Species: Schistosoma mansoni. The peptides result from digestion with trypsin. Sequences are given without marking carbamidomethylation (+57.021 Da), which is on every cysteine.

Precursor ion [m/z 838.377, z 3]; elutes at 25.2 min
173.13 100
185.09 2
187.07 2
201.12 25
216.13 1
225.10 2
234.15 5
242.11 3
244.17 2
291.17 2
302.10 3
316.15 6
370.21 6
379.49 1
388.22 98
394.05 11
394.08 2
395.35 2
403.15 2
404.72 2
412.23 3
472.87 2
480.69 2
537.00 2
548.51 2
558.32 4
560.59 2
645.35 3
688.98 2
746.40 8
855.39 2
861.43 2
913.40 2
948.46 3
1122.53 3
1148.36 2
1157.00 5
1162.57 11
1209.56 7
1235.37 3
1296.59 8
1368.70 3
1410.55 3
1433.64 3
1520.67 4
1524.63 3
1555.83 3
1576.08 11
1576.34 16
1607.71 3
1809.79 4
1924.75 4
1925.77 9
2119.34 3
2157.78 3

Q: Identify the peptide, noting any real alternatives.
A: TVDGETTTTSSHSSSSSN[+0.9840]TSGLPGSK (almost certain)

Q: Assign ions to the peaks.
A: 234.15: y2, 291.17: y3, 388.22: y4, 558.32: y6, 645.35: y7, 746.40: y8, 861.43: y9, 948.46: y10, 1122.53: y12, 1209.56: y13, 1296.59: y14, 1433.64: y15, 1520.67: y16, 1607.71: y17, 1809.79: y19, 1157.00: y24^2+, 201.12: b2, 316.15: b3, 216.13: y2-H2O, 370.21: y4-H2O, 173.13: a2, 187.07: int(GE), 225.10: int(SH), 242.11: int(PGS), 302.10: int(DGE), 403.15: int(DGET)

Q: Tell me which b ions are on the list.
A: b2 and b3.